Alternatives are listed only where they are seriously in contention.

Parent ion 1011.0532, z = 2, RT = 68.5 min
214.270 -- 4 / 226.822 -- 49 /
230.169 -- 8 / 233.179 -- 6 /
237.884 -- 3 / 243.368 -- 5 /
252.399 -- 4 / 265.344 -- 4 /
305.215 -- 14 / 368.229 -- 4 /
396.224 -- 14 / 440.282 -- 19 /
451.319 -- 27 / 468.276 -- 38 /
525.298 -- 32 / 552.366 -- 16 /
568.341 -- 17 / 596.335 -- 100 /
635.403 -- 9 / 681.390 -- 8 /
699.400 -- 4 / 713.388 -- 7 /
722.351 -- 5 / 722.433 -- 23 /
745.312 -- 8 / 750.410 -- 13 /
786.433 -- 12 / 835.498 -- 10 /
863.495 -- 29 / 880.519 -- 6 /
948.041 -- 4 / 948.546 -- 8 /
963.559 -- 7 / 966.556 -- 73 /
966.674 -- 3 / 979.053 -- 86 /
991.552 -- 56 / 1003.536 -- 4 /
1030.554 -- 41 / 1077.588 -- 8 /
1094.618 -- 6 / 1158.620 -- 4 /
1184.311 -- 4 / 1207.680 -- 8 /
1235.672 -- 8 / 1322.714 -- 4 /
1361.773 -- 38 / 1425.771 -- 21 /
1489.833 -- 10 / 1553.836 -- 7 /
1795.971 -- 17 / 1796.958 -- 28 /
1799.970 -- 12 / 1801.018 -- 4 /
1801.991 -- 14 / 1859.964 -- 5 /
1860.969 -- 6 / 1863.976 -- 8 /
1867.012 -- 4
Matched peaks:
451.319  y1 +K(tmtpro)
552.366  y2 +T
699.400  y3 +M(ox)
786.433  y4 +S
1030.554  y6 +PF
1158.620  y7 +Q
1425.771  y10 +PGL
713.388  y10^2
1553.836  y12 +GA
468.276  b1 +(tmtpro)-Y
525.298  b2 +G
596.335  b3 +A
750.410  b5 +PG
863.495  b6 +L
991.552  b7 +Q
1235.672  b9 +PF
1322.714  b10 +S
635.403  y3-CH4SO
681.390  y3-H2O
722.433  y4-CH4SO
966.556  y6-CH4SO
1094.618  y7-CH4SO
1361.773  y10-CH4SO
1489.833  y12-CH4SO
440.282  a1
568.341  a3
835.498  a6
963.559  a7
1207.680  a9
979.053  p-CH4SO^2
396.224  internal PGLQ
305.215  tag ion
Possible identities:
1. (tmtpro)-YGAPGLQPFSM(ox)TK(tmtpro), confident, 99%
Calculated monoisotopic mass: 2020.0949 Da; Error: -1.5 ppm; Matched intensity: 77%; Bonds covered: 10 of 12; Protein: Copper-containing nitrite reductase (Bd2608, Q6MK08); Residues: 195-207; Taxon: Bdellovibrio bacteriovorus; Order taken from the database: P4-G5, P8-F9

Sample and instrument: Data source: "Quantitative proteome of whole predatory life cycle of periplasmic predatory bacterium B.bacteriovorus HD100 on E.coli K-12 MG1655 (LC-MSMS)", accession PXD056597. Organism: Bdellovibrio bacteriovorus HD100. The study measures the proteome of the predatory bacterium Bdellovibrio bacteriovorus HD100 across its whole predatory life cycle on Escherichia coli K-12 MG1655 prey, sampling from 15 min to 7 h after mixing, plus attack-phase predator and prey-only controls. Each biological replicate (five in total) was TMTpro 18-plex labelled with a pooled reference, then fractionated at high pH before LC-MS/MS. The sample: strain: HD100 and K-12 MG1655; material: cell pellet; genotype: wild type; medium: Ca/HEPES buffer. The proteins underwent trypsin digestion. Measured on Orbitrap Fusion Lumos.